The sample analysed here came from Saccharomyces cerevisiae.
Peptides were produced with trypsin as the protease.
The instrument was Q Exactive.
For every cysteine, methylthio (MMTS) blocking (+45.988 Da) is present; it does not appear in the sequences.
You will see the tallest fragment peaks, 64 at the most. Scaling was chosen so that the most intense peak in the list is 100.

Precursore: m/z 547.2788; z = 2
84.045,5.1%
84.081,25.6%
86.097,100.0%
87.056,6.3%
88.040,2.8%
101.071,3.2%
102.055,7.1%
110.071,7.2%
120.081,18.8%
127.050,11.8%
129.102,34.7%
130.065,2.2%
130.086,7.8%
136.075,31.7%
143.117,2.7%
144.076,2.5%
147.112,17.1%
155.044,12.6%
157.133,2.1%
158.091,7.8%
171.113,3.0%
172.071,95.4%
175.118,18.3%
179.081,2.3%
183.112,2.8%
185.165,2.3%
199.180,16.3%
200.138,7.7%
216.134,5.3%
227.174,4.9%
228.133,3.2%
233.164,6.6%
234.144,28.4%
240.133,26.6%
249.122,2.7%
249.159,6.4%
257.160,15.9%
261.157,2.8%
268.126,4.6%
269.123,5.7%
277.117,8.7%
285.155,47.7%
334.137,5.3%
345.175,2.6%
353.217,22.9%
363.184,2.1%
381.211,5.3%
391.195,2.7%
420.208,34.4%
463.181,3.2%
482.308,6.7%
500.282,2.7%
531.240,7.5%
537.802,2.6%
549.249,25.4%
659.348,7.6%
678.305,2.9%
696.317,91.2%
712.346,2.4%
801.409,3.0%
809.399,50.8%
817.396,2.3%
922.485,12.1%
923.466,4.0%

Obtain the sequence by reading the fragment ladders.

Precursor: m/z 547.2788; charge: 2+; neutral mass: 1092.543 Da.

With water plus a proton (19.018) as the starting point, the y ladder from the C-terminus reads:
y1 147.112: +128.094 = K
y2 234.144: +87.032 = S
y3 363.184: +129.040 = E
y4 420.208: +57.024 = G
y5 549.249: +129.041 = E
y6 696.317: +147.068 = F
y7 809.399: +113.082 = L/I
y8 922.485: +113.086 = L/I
Delta (MH+ - last y): 171.07 = a gap that could be G + N

b-ion series, N-terminus onward, starting at 1.007 (a proton):
b2 172.071: +171.064 = a gap that could be G + N
b3 285.155: +113.084 = L/I

Together the steps give (171.064 Da)LLFEGESK, with each open stretch written as its mass. Mass does not tell L from I, so L stands for either.

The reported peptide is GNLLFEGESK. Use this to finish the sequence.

GN accounts for the 171.064 gap (calc. 171.064).
The whole peptide comes to 1092.545 Da, against 1092.543 measured.

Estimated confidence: 99%
Ions assigned: 147.112 -> y_1; 234.144 -> y_2; 363.184 -> y_3; 420.208 -> y_4; 549.249 -> y_5; 696.317 -> y_6; 809.399 -> y_7; 922.485 -> y_8; 172.071 -> b_2; 285.155 -> b_3; 129.102 -> y_1-H2O; 130.086 -> y_1-NH3; 216.134 -> y_2-H2O; 345.175 -> y_3-H2O; 531.240 -> y_5-H2O; 678.305 -> y_6-H2O; 155.044 -> b_2-NH3; 268.126 -> b_3-NH3; 381.211 -> b_4-NH3; 144.076 -> a_2; 257.160 -> a_3; 199.180 -> internal LL-CO; 200.138 -> internal NL-CO; 227.174 -> internal LL; 228.133 -> internal NL; 233.164 -> internal LF-CO; 249.122 -> internal FE-CO; 261.157 -> internal LF; 277.117 -> internal FE; 334.137 -> internal FEG; 463.181 -> internal FEGE; 84.045 -> imm(E-H2O); 84.081 -> imm(K-NH3); 86.097 -> imm(L/I); 87.056 -> imm(N); 102.055 -> imm(E); 120.081 -> imm(F)